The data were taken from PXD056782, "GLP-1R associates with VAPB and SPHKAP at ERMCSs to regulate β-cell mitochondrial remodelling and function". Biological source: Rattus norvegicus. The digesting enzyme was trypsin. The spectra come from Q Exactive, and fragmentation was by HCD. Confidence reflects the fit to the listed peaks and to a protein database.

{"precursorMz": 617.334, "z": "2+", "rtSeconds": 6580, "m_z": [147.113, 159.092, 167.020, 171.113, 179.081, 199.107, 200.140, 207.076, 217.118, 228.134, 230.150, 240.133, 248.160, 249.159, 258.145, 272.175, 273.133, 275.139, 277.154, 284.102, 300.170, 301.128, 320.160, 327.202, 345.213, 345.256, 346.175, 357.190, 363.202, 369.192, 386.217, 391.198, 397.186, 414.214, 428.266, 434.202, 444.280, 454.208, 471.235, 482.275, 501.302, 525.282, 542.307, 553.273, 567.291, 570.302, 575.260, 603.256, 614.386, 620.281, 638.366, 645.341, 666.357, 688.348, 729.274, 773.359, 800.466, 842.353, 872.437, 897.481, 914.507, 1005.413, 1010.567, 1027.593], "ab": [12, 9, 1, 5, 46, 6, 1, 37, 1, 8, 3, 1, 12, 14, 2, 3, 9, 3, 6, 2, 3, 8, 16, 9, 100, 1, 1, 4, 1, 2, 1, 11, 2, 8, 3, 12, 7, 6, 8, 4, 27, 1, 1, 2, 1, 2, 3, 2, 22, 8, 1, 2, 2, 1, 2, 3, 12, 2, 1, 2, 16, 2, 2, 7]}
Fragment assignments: 147.113 (y1+), 159.092 (imm. W), 171.113 (internal IG), 179.081 (a1+), 199.107 (internal PT), 200.140 (internal LN-CO), 207.076 (b1+), 228.134 (internal LN), 230.150 (y2-H2O+), 248.160 (y2+), 272.175 (internal WI-CO), 273.133 (internal NW-CO), 300.170 (internal WI), 301.128 (internal NW), 320.160 (b2+), 327.202 (y3-H2O+), 345.213 (y3+), 357.190 (internal WIG), 414.214 (internal LNW), 434.202 (b3+), 444.280 (y4+), 471.235 (internal NWIG), 501.302 (y5+), 603.256 (b4-NH3+), 614.386 (y6+), 620.281 (b4+), 773.359 (b6-NH3+), 800.466 (y7+), 872.437 (b7-NH3+), 897.481 (y8-NH3+), 914.507 (y8+), 1010.567 (y9-NH3+), 1027.593 (y9+)
First choice: [Carbamyl]-YLNWIGVPTK
Confidence: 85%
Alternative assignments: -
Modifications: carbamylation on the N-terminus
Formula: C59H88N14O15
Cleavages seen: 9 of 9
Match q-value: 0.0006
Neutral mass: 1232.653 Da
Order taken from the database: none